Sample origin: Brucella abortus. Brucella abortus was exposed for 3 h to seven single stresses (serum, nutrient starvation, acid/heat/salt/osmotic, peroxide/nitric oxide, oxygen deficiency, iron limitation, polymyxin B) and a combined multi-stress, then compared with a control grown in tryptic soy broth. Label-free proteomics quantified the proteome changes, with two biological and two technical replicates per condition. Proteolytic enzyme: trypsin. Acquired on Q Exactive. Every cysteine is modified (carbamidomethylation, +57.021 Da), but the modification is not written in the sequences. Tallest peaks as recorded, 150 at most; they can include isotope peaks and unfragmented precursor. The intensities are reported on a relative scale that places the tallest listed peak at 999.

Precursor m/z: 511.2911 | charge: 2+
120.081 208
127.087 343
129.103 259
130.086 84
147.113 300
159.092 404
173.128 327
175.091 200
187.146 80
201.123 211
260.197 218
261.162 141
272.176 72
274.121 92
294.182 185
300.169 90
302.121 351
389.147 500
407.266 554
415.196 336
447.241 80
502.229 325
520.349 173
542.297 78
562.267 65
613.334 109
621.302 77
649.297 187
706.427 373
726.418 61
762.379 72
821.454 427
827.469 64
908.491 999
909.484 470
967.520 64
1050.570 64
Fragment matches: 147.11 y1 | 260.20 y2 | 407.27 y3 | 520.35 y4 | 706.43 y5 | 821.45 y6 | 908.49 y7 | 201.12 b2 | 502.23 b4 | 762.38 b6 | 129.10 y1-H2O | 130.09 y1-NH3 | 173.13 a2 | 261.16 internal LF | 272.18 internal WL-CO | 300.17 internal WL | 389.15 internal SDW | 415.20 internal DWL | 447.24 internal WLF | 562.27 internal DWLF | 120.08 immonium F | 159.09 immonium W
Shortlist:
1) ISDWLFLK (very high)
Modifications: none
Formula: C51H76N10O12
Explained intensity: 72%
Species: Brucella abortus
Probably co-isolated: AMSSTASATLATFFK, 3+, precursor 511.93. Ions: 294.18 y2 | 542.30 y4 | 613.33 y5 | 726.42 y6 | 827.47 y7